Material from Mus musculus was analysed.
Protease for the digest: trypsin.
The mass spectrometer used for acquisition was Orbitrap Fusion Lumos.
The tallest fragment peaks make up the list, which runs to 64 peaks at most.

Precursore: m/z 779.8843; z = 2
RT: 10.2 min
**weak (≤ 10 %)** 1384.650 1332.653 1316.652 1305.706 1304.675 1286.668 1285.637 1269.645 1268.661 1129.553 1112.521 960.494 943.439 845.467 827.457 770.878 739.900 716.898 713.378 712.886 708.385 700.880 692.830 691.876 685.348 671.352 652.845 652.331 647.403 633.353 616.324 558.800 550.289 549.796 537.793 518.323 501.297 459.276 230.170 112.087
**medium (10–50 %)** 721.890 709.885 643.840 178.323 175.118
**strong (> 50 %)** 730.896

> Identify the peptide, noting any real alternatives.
{"(+229.16)-DRDS(+79.97)EK(+229.16)DR": "99%"}

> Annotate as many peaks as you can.
175.12 y1, 647.40 y3, 943.44 y5, 501.30 b2, 616.32 b3, 1384.65 b7, 692.83 b7 2+, 845.47 y5-H3PO4, 960.49 y6-H3PO4, 558.80 y7-H3PO4 2+, 685.35 b4-H3PO4, 1286.67 b7-H3PO4, 643.84 b7-H3PO4 2+, 730.90 precursor-H3PO4 2+, 770.88 precursor-H2O 2+, 112.09 imm R-NH3, 230.17 whole tag